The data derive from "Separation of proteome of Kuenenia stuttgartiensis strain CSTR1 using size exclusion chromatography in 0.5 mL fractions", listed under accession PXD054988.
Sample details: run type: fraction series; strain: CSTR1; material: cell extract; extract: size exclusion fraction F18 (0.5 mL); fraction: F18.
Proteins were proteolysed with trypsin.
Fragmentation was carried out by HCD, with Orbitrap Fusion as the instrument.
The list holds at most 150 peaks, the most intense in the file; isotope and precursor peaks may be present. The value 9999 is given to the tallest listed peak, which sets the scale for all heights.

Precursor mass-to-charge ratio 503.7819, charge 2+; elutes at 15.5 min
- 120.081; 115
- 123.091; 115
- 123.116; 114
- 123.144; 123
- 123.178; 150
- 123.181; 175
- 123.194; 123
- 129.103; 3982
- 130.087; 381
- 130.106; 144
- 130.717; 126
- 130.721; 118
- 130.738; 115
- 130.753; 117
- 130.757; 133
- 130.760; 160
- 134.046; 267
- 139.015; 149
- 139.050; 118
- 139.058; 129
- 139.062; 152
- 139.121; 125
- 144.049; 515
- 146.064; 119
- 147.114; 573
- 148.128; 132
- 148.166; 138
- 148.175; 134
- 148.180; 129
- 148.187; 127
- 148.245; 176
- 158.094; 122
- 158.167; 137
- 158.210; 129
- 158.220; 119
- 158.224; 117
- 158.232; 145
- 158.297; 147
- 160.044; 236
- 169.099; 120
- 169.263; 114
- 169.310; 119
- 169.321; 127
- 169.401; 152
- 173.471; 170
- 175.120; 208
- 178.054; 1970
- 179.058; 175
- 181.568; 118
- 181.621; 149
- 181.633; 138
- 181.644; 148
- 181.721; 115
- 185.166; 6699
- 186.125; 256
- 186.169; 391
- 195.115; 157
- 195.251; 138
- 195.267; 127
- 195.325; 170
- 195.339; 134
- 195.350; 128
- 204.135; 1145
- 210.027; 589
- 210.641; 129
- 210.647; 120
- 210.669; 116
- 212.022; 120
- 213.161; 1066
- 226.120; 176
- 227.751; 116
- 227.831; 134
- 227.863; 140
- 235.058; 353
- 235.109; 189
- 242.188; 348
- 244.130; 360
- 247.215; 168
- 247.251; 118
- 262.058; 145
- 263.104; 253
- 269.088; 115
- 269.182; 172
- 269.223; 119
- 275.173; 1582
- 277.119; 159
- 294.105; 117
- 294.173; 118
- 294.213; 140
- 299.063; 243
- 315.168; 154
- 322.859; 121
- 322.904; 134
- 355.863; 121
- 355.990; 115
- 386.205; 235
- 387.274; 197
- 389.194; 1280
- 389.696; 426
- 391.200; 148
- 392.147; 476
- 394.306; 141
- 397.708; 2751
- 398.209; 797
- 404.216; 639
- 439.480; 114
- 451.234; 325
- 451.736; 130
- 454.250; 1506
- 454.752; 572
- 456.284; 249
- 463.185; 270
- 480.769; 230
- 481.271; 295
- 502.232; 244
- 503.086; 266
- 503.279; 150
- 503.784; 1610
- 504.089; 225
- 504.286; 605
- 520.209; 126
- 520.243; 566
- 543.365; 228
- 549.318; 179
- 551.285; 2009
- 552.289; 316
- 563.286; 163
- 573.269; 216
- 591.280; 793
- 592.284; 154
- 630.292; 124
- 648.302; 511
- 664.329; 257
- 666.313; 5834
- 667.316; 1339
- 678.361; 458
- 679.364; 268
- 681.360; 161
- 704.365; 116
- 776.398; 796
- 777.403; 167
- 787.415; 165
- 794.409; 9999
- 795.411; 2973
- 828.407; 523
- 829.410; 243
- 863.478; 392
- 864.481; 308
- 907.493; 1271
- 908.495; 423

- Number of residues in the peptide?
  9 residues long.

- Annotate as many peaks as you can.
  147.114 -> y1; 204.135 -> y2; 275.173 -> y3; 404.216 -> y4; 551.285 -> y5; 666.313 -> y6; 794.409 -> y7; 397.708 -> y7++; 907.493 -> y8; 454.250 -> y8++; 213.161 -> b2; 456.284 -> b4; 129.103 -> y1-H2O; 130.087 -> y1-NH3; 186.125 -> y2-H2O; 386.205 -> y4-H2O; 648.302 -> y6-H2O; 776.398 -> y7-H2O; 389.194 -> y7-NH3++; 185.166 -> a2; 503.784 -> precursor++; 235.109 -> DF-CO internal; 242.188 -> IK internal; 244.130 -> KD internal; 263.104 -> DF internal; 277.119 -> FE internal; 391.200 -> KDF internal; 392.147 -> DFE internal; 463.185 -> DFEA internal; 504.286 -> IKDF internal; 520.243 -> KDFE internal; 120.081 -> imm(F); 130.106 -> y1-H2O 13C; 186.169 -> a2 13C; 389.696 -> y7-NH3++ 13C; 398.209 -> y7++ 13C; 454.752 -> y8++ 13C; 552.289 -> y5 13C; 667.316 -> y6 13C; 777.403 -> y7-H2O 13C; 795.411 -> y7 13C; 908.495 -> y8 13C

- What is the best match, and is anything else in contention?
  VIKDFEAGK
Assignment confidence: 0.99

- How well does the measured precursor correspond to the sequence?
  Theoretical m/z = 503.7820, thus error = -0.2 ppm.

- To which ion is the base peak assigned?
  m/z 794.409, ion y7, the last 7 residues (KDFEAGK), charge 1+.

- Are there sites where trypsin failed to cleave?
  Yes; the enzyme missed 1, after K3.